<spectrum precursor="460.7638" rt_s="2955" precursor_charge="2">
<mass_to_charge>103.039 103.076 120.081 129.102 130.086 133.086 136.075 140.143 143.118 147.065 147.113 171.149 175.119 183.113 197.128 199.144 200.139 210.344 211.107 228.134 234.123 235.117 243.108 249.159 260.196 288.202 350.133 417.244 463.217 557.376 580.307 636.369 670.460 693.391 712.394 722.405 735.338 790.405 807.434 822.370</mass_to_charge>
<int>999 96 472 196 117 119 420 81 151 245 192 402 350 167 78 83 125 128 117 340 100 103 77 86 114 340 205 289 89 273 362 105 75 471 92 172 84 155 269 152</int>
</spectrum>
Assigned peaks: imm Y (136.075), y1 (175.119), a2 (200.139), b2-NH3 (211.107), b2 (228.134), y2 (288.202), y3 (417.244), y4 (580.307), y5 (693.391), y6-NH3 (790.405), y6 (807.434)
Candidate: LNLYELR
ID confidence: confident
Alternative assignments: -
Modified residues: none; Calculated mass: 919.5127 Da; Precursor mass error: +0.4 ppm; Bond coverage: 6 of 6; From protein: Proteasome subunit beta (LOC116295665, A0A6P8HVM2); Order not shown by the fragments: none

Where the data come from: The origin of the sample is Actinia fragacea. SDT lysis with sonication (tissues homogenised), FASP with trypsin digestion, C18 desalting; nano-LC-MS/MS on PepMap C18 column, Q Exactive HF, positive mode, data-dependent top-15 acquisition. Experimental condition: material: nematocysts; extract: SDT buffer protein extract, trypsin digest. Protease: trypsin. Data were collected on Q Exactive HF.